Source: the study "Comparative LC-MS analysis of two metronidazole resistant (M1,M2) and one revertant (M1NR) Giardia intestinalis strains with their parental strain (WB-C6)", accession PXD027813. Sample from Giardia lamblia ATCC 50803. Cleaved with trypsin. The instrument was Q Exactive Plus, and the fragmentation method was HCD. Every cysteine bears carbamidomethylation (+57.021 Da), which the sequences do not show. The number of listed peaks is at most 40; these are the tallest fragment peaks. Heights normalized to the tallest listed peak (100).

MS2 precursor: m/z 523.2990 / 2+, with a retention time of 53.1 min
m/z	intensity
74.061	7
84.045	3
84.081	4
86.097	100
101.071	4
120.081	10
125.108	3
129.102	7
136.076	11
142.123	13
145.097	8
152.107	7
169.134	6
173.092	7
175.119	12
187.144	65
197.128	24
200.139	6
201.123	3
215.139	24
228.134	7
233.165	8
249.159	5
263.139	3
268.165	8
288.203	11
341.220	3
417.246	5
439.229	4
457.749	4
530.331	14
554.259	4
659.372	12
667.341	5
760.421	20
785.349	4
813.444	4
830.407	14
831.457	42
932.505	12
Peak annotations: immonium T at 74.061, immonium E-H2O at 84.045, immonium L/I at 86.097, internal-TA-CO at 145.097, internal-TA at 173.092, y1 at 175.119, a2 at 187.144, b2-H2O at 197.128, b2 at 215.139, b3-H2O at 268.165, y2 at 288.203, y3 at 417.246, y8-H2O++ at 457.749, y4 at 530.331, y5 at 659.372, y6 at 760.421, y7-H2O at 813.444, y7 at 831.457, y8 at 932.505
Best candidate: LTATEIELR (confident, 99%)
Mods: none
Theoretical neutral mass: 1044.5815 Da
Precursor error: +1.8 ppm
Intensity explained: 74%
Source protein: Uncharacterized protein (GL50803_0010167, A8B3P4)
Organism: Giardia intestinalis
Order not shown by the fragments: none